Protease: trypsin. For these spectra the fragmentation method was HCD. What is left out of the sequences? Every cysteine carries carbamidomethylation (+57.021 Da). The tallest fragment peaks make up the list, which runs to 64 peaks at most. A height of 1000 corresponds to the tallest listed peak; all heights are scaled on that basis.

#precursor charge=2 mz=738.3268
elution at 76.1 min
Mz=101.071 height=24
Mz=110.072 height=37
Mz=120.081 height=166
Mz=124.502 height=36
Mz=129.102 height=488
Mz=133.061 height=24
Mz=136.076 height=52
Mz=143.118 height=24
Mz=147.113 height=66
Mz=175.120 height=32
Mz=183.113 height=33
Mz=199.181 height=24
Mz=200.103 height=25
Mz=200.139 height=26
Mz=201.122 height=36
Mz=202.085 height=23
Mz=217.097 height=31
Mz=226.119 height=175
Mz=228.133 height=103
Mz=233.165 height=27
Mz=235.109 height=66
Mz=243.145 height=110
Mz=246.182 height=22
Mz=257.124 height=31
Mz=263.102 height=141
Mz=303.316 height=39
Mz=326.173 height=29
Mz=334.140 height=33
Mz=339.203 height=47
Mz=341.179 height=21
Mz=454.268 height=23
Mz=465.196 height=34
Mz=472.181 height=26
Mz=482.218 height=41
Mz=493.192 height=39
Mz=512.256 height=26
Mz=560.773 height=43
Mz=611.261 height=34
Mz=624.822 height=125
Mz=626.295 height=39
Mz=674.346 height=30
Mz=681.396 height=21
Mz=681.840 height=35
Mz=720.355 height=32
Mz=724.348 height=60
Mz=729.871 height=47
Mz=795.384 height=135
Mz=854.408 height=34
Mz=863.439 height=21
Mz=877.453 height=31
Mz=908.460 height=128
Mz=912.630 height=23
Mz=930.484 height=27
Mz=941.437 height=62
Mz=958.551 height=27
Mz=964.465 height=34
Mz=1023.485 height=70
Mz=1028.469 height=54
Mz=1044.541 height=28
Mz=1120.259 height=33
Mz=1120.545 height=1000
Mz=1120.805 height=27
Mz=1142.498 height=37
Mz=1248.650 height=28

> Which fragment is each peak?
129.10 [y1-18] | 120.08 [immonium F] | 263.10 [b2] | 147.11 [y1] | 235.11 [a2] | 941.44 [y8] | 1028.47 [y9] | 626.30 [y5] | 1142.50 [y10] | 854.41 [y7] | 964.47 [y9-64] | 334.14 [b3] | 512.26 [y4]

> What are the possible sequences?
FDANSSDINM[Oxidation]AFK
Estimated confidence: almost certain
Alternatives: -
Further peaks fit a co-eluting peptide: LNKPDIAIECFR [z=2] - 175.12 [y1] | 228.13 [b2] | 482.22 [y3] | 611.26 [y4] | 681.40 [b6] | 724.35 [y5] | 795.38 [y6] | 908.46 [y7] | 1023.49 [y8] | 1120.55 [y9]